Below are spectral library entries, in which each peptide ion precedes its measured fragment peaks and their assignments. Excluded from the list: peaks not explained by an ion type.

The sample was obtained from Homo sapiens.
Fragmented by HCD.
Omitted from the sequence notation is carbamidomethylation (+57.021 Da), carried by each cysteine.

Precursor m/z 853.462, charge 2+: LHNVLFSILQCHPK
101.071|26 [imm. Q] 110.071|337 [imm. H] 120.081|115 [imm. F] 129.102|69 [y1-H2O+]
130.087|16 [y1-NH3+] 147.112|24 [y1+] 186.124|23 [NV-CO internal] 214.118|32 [NV internal]
223.155|166 [a2+] 226.154|27 [y2-H2O+] 242.149|26 [LQ internal] 244.164|141 [y2+]
251.149|999 [b2+] 252.109|79 [HN internal] 298.095|35 [CH internal] 327.204|21 [NVL internal]
347.182|20 [b3-H2O+] 351.175|35 [HNV internal] 365.192|470 [b3+] 381.222|79 [y3+]
436.266|88 [a4+] 447.238|87 [b4-NH3+] 464.260|348 [b4+] 541.255|76 [y4+]
549.352|30 [a5+] 577.346|134 [b5+] 669.313|72 [y5+] 724.409|31 [b6+]
782.391|123 [y6+] 796.919|85 [y13++] 811.453|24 [b7+] 895.478|22 [y7+]
906.515|27 [b8-H2O+] 982.504|174 [y8+] 1129.577|267 [y9+] 1242.665|241 [y10+]
1341.724|96 [y11+] 1342.730|104 [y11+ 13C] 1438.737|25 [y12-NH3+] 1455.776|231 [y12+]
Confidence in the match: very strong, 99%